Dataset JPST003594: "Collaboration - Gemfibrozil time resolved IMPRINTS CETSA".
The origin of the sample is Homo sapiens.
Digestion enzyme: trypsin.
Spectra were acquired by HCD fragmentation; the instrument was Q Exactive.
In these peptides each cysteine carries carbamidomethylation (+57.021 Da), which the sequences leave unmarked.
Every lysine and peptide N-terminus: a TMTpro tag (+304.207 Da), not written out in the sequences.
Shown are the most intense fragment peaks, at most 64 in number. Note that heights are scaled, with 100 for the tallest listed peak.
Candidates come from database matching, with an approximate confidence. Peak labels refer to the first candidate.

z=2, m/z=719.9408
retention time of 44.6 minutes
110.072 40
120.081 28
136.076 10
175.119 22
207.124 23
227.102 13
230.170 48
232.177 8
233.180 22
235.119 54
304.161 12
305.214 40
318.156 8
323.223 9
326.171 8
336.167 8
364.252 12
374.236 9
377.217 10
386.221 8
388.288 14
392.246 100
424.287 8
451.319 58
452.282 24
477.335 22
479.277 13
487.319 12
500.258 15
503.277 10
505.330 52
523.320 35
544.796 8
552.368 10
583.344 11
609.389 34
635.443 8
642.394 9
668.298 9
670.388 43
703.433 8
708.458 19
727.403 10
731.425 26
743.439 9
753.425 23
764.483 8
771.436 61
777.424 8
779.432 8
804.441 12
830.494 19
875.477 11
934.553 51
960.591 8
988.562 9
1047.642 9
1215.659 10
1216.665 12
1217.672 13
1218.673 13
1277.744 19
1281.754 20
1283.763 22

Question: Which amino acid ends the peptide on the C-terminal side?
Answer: K = lysine.

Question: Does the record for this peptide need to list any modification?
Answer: No modification to report.

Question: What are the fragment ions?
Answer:
y(1): 451.32
y(3): 635.44
y(4): 764.48
y(7): 1047.64
b(1): 392.25
b(2): 479.28
b(5): 804.44
b(6): 875.48
b(7): 988.56
y(4)-NH3++: 374.24
a(1): 364.25
cleaved tag: 305.21

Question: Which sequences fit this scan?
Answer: SSPVEALK 0.99